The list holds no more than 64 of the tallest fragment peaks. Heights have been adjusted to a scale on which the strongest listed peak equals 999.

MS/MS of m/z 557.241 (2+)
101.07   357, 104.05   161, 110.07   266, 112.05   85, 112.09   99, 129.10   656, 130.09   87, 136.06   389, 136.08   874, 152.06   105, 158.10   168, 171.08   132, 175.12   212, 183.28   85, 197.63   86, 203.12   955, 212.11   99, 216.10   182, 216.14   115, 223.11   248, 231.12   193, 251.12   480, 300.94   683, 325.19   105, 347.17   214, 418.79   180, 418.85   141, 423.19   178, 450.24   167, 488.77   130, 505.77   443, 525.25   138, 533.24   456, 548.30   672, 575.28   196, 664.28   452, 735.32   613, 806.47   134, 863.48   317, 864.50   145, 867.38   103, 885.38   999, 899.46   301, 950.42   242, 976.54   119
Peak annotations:
y1 +R 175.12
y3 +GD 347.17
y5 +GE 533.24
y6 +M 664.28
y7 +A 735.32
y9 +SQ 950.42
y8-H2O(2+) 423.19
a2 223.11
imm Q 101.07
imm M 104.05
imm R-NH3 112.09
imm Y 136.08
Likeliest peptide: YSQAMGEGDR
Est. probability: 99%
Modifications: none
Explained intensity: 31%
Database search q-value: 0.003
Stretches of unproven order: S2-Q3, G6-E7, G8-D9

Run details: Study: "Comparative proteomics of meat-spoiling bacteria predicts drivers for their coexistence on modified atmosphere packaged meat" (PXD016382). Sample conditions: material: bacterial cells; medium: meat simulation medium; time: exponential growth phase. Cleaved with trypsin. Spectra were recorded on Q Exactive HF-X using HCD fragmentation.